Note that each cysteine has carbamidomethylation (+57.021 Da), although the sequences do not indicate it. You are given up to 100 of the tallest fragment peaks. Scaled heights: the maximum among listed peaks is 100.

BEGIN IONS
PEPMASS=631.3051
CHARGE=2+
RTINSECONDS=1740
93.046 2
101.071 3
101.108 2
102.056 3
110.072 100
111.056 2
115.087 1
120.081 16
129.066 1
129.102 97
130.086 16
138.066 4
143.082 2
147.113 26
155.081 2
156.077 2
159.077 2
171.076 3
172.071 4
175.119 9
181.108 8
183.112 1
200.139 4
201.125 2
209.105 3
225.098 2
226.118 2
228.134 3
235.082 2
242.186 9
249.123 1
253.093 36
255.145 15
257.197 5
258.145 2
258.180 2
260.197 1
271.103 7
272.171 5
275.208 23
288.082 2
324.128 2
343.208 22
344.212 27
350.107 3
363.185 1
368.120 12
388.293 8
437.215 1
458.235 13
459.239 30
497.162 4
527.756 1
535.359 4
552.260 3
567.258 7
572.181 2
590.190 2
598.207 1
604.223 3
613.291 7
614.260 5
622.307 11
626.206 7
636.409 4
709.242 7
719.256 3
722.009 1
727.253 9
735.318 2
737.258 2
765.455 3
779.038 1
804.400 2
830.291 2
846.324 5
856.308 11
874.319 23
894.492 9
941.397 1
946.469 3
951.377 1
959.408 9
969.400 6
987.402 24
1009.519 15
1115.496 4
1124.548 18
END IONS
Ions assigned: y1 = 147.113, y2 = 275.208, y3 = 388.293, y4 = 535.359, y5 = 636.409, y6 = 765.455, y7 = 894.492, y8 = 1009.519, y9 = 1124.548, b2 = 253.093, b3 = 368.120, b4 = 497.162, b5 = 626.206, b6 = 727.253, b7 = 874.319, b8 = 987.402, b9 = 1115.496, y1-H2O = 129.102, y1-NH3 = 130.086, y2-H2O = 257.197, y2-NH3 = 258.180, b2-H2O = 235.082, b3-H2O = 350.107, b6-H2O = 709.242, b7-H2O = 856.308, b8-H2O = 969.400, a2 = 225.098, a5 = 598.207, a7 = 846.324, a8 = 959.408, prec-H2O²⁺ = 622.307, int. LK = 242.186, int. TF = 249.123, imm K = 101.108, imm E = 102.056, imm H = 110.072, imm F = 120.081
Peptide: HDN[+0.9840]EETFLKK
Estimated probability: 99%
Also possible: none found
Modifications: deamidation on N3 | Molecular formula: C55H84N14O20 | Calculated monoisotopic mass: 1260.5986 Da | Error: -2.4 ppm | Share of listed intensity explained: 70% | Cleavages seen: 9 of 9 | Taxon: Homo sapiens | Measured neutral mass: 1260.596 Da | Residues the ladder does not order: none

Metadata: In terms of species, the sample is from Homo sapiens. Experimental condition: material: lung tissue; clinical group: lung adenocarcinoma tumor; method: nanoLC-MS/MS, Q Exactive Plus, data-dependent, label-free. MS2 fragmentation method: HCD.